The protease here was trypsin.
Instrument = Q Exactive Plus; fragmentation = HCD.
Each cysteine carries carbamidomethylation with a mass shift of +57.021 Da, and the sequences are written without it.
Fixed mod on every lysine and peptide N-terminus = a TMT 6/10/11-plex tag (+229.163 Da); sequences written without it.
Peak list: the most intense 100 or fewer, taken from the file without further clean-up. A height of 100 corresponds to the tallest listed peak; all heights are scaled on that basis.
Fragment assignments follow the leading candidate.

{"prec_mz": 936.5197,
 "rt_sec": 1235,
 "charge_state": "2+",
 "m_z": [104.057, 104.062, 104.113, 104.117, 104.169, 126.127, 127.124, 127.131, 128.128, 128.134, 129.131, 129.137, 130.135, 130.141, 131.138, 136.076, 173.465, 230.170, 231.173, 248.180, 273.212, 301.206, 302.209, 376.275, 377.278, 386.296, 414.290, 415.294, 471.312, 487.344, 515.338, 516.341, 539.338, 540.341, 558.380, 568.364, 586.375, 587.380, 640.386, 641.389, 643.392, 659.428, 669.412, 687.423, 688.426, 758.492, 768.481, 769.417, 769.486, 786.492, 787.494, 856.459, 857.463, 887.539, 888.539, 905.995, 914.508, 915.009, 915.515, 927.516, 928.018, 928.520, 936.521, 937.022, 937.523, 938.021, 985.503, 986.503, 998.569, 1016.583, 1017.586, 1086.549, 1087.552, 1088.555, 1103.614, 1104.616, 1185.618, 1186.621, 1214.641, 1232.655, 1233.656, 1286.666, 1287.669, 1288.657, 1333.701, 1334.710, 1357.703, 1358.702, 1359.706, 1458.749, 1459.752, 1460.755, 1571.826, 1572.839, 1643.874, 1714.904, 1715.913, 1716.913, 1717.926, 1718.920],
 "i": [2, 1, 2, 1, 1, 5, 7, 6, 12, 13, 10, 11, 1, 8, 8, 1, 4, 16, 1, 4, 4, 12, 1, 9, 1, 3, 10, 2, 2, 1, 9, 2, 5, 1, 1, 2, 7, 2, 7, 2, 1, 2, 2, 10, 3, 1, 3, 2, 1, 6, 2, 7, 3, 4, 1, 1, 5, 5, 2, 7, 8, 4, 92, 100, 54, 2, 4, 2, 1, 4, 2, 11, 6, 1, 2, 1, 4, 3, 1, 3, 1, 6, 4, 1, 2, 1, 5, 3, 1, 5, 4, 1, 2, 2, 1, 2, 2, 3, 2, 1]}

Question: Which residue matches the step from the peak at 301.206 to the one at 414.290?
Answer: Here the gap is 113.084, a match for leucine or isoleucine (L/I) with its residue mass of 113.084.

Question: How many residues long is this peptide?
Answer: Peptide length = 13 residues.

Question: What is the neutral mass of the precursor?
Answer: Neutral mass = 2 × (m/z − 1.00728) = 1871.025 Da.

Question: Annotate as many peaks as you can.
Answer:
m/z 376.275: y1 +K
m/z 539.338: y2 +Y
m/z 640.386: y3 +T
m/z 856.459: y5 +SE
m/z 985.503: y6 +E
m/z 1086.549: y7 +T
m/z 1185.618: y8 +V
m/z 1286.666: y9 +T
m/z 1357.703: y10 +A
m/z 1458.749: y11 +T
m/z 1571.826: y12 +L
m/z 301.206: b1 +A
m/z 414.290: b2 +L
m/z 515.338: b3 +T
m/z 586.375: b4 +A
m/z 687.423: b5 +T
m/z 786.492: b6 +V
m/z 887.539: b7 +T
m/z 1016.583: b8 +E
m/z 1103.614: b9 +S
m/z 1232.655: b10 +E
m/z 1333.701: b11 +T
m/z 568.364: b4-H2O
m/z 669.412: b5-H2O
m/z 768.481: b6-H2O
m/z 998.569: b8-H2O
m/z 1214.641: b10-H2O
m/z 273.212: a1
m/z 386.296: a2
m/z 487.344: a3
m/z 558.380: a4
m/z 659.428: a5
m/z 758.492: a6
m/z 927.516: parent-H2O 2+
m/z 936.521: parent 2+
m/z 136.076: Y immonium
m/z 230.170: intact tag
m/z 126.127: tag reporter
m/z 127.124: tag reporter
m/z 127.131: tag reporter
m/z 128.128: tag reporter
m/z 128.134: tag reporter
m/z 129.131: tag reporter
m/z 129.137: tag reporter
m/z 130.135: tag reporter
m/z 130.141: tag reporter
m/z 131.138: tag reporter
m/z 231.173: intact tag M+1
m/z 302.209: b1 M+1
m/z 377.278: y1 M+1
m/z 415.294: b2 M+1
m/z 516.341: b3 M+1
m/z 540.341: y2 M+1
m/z 587.380: b4 M+1
m/z 641.389: y3 M+1
m/z 688.426: b5 M+1
m/z 769.486: b6-H2O M+1
m/z 787.494: b6 M+1
m/z 857.463: y5 M+1
m/z 888.539: b7 M+1
m/z 928.018: parent-H2O 2+ M+1
m/z 928.520: parent-H2O 2+ M+2
m/z 937.022: parent 2+ M+1
m/z 937.523: parent 2+ M+2
m/z 938.021: parent 2+ M+3
m/z 986.503: y6 M+1
m/z 1017.586: b8 M+1
m/z 1087.552: y7 M+1
m/z 1088.555: y7 M+2
m/z 1104.616: b9 M+1
m/z 1186.621: y8 M+1
m/z 1233.656: b10 M+1
m/z 1287.669: y9 M+1
m/z 1334.710: b11 M+1
m/z 1358.702: y10 M+1
m/z 1359.706: y10 M+2
m/z 1459.752: y11 M+1
m/z 1460.755: y11 M+2
m/z 1572.839: y12 M+1

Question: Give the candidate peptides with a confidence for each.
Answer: ALTATVTESETYK, probability 0.99

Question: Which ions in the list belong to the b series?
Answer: b1, b2, b3, b4, b5, b6, b7, b8, b9, b10 and b11.